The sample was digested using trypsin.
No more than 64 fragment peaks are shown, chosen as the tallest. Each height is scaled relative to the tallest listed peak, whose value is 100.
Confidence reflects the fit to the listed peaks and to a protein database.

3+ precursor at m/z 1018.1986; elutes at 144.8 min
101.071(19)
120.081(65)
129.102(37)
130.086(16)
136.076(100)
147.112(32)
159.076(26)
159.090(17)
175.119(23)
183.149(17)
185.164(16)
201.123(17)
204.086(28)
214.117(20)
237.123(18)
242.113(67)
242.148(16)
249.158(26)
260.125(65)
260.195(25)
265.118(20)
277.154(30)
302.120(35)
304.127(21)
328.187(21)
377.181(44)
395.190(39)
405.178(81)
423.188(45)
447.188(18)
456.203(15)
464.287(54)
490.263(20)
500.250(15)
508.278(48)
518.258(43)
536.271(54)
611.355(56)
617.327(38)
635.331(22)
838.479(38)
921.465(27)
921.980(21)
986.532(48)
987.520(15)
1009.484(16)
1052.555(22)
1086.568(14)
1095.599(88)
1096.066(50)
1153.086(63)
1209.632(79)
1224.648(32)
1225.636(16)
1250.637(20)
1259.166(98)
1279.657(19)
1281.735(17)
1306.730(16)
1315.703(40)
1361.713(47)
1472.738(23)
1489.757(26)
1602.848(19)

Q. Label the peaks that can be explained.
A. 147.112 = y1 +K, 260.195 = y2 +L, 464.287 = y4 +GF, 611.355 = y5 +F, 838.479 = y7 +NI, 1095.599 = y10 +GTV, 1224.648 = y11 +E, 1361.713 = y12 +H, 1489.757 = y13 +Q, 1602.848 = y14 +I, 986.532 = y17^2 +LQQ, 1153.086 = y20^2 +DSM, 1209.632 = y21^2 +L, 1259.166 = y22^2 +V, 1315.703 = y23^2 +I, 159.076 = b2 +TG, 260.125 = b3 +T, 423.188 = b4 +Y, 536.271 = b5 +I, 635.331 = b6 +V, 129.102 = y1-H2O, 130.086 = y1-NH3, 1472.738 = y13-NH3, 921.465 = y16-NH3^2, 1086.568 = y19-H2O^2, 1250.637 = y22-NH3^2, 242.113 = b3-H2O, 405.178 = b4-H2O, 518.258 = b5-H2O, 617.327 = b6-H2O, 395.190 = a4, 508.278 = a5, 201.123 = internal TV, 214.117 = internal VN, 237.123 = internal TY-CO, 242.148 = internal LQ, 249.158 = internal YI-CO, 265.118 = internal TY, 277.154 = internal YI, 328.187 = internal VLD, 447.188 = internal LDSM, 101.071 = Q immonium, 120.081 = F immonium, 136.076 = Y immonium

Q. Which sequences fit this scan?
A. TGTYIVLDSMLQQIQHEGTVNIFGFLK [high, 99%]